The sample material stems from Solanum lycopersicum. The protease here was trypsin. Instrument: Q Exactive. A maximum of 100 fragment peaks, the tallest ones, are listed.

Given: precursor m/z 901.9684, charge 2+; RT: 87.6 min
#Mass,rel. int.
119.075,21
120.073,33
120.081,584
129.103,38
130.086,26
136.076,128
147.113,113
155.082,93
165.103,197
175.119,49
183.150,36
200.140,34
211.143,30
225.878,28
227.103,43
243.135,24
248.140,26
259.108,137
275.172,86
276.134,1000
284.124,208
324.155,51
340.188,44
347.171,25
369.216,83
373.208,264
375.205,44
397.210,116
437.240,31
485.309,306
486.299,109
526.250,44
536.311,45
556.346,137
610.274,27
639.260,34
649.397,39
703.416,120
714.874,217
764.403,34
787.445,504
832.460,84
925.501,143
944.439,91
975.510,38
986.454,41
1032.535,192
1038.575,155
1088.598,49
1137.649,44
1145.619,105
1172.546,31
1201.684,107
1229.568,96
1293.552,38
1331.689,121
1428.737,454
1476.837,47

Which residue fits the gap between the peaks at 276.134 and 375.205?
Observed difference: 99.071. Matching residue: valine (V). Residue mass: 99.068.

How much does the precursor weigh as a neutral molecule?
The m/z less the proton mass (1.00728), all multiplied by 2, is 1801.922 Da.

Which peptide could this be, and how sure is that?
FQVPGEIEAEFAPIGAK - 99%

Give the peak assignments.
imm F: 120.081
y1-H2O: 129.103
y1-NH3: 130.086
y1: 147.113
internal PG: 155.082
internal PI-CO: 183.150
y2-H2O: 200.140
internal PI: 211.143
internal EI: 243.135
a2: 248.140
b2-NH3: 259.108
y3: 275.172
b2: 276.134
internal PGE: 284.124
b3: 375.205
internal PGEI: 397.210
y5: 485.309
internal PGEIE: 526.250
y6: 556.346
y7: 703.416
y14 2+: 714.874
y15 2+: 764.403
y8: 832.460
y10: 1032.535
y11: 1145.619
b11-H2O: 1229.568
y13: 1331.689
y14: 1428.737
Probable second peptide in the scan: ETPPELVLPDNILPEK/2 at m/z 902.49, with y3 373.208, y8 925.501, y10 1137.649, y13 1476.837